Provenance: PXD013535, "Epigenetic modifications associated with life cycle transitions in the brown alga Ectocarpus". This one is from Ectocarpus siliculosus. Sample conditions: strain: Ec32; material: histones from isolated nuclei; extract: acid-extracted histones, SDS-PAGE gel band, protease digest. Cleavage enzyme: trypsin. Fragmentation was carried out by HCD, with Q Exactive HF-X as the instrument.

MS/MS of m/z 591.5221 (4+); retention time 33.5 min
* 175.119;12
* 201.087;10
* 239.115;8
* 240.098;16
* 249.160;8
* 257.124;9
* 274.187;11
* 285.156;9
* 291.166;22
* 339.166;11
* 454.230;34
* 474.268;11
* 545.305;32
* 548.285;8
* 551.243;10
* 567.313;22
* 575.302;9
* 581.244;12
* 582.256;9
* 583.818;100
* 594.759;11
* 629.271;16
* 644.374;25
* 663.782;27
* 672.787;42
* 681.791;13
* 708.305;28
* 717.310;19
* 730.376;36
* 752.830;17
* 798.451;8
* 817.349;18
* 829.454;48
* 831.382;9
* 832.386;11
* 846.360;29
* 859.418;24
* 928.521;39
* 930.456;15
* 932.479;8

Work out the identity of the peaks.
y3 +GSK 291.166, y4 +Y 454.230, y5 +L 567.313, y6 +Y 730.376, y7 +E 859.418, y8 +A 930.456, b5 581.244, b7 +QH 846.360, b10²⁺ +PSA 551.243, b11²⁺ +S 594.759, b13²⁺ +SS 681.791, b14²⁺ +A 717.310, b15²⁺ +A 752.830, b16²⁺ +E 817.349, b12-H2O²⁺ 629.271, b13-H2O²⁺ 672.787, b14-H2O²⁺ 708.305, AE internal 201.087

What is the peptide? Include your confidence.
#1 RHGDDQHPSASSSAAEYLYGSK	99%

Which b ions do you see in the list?
b5, b7, b10, b11, b13, b14, b15 and b16.

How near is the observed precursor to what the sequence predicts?
Since the calculated m/z is 591.5216, the error works out to +0.8 ppm.

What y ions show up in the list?
y3, y4, y5, y6, y7 and y8.